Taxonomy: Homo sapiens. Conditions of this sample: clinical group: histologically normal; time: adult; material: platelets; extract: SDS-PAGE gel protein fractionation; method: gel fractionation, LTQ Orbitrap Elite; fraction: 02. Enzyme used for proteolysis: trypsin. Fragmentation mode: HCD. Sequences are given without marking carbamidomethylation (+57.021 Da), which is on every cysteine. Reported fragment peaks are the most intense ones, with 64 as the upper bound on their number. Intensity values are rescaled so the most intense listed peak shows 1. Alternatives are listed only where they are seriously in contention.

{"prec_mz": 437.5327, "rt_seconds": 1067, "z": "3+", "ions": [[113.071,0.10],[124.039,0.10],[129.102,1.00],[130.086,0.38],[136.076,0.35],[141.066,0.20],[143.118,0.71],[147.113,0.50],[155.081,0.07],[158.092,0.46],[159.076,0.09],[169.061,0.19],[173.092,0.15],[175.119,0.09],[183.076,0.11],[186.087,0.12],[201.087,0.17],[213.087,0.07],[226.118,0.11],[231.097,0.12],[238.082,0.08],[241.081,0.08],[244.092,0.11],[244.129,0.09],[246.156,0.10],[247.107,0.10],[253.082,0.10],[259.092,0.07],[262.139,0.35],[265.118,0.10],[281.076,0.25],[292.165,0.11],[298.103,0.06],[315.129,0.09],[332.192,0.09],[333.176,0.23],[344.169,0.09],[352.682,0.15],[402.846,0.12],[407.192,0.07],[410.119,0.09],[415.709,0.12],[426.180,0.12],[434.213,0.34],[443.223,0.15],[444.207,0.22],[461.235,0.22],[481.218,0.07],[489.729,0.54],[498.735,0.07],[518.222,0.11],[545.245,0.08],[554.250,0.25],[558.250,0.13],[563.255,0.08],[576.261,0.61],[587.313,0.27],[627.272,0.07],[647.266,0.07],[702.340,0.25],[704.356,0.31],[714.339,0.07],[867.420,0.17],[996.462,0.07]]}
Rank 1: NAEQ[Deamidated]YKDQADK
Estimated confidence: 99%
Formula: C54H83N15O23 | Monoisotopic mass: 1309.5786 Da | Mass error: -1.8 ppm | Share of listed intensity explained: 68% | Bonds covered: 9 of 10 | Neutral mass: 1309.576 Da
Assignments: 147.113 (y1); 262.139 (y2); 333.176 (y3); 461.235 (y4); 576.261 (y5); 704.356 (y6); 352.682 (y6^2); 867.420 (y7); 434.213 (y7^2); 996.462 (y8); 498.735 (y8^2); 563.255 (y9^2); 186.087 (b2); 315.129 (b3); 129.102 (y1-H2O); 130.086 (y1-NH3); 244.129 (y2-H2O); 443.223 (y4-H2O); 444.207 (y4-NH3); 558.250 (y5-H2O); 344.169 (y6-NH3^2); 489.729 (y8-H2O^2); 554.250 (y9-H2O^2); 169.061 (b2-NH3); 298.103 (b3-NH3); 158.092 (a2); 173.092 (int(AE-CO)); 183.076 (int(AE-H2O)); 201.087 (int(AE)); 231.097 (int(EQ[Deamidated]-CO)); 241.081 (int(EQ[Deamidated]-H2O)); 244.092 (int(DQ)); 259.092 (int(EQ[Deamidated])); 292.165 (int(YK)); 407.192 (int(YKD)); 136.076 (imm Y)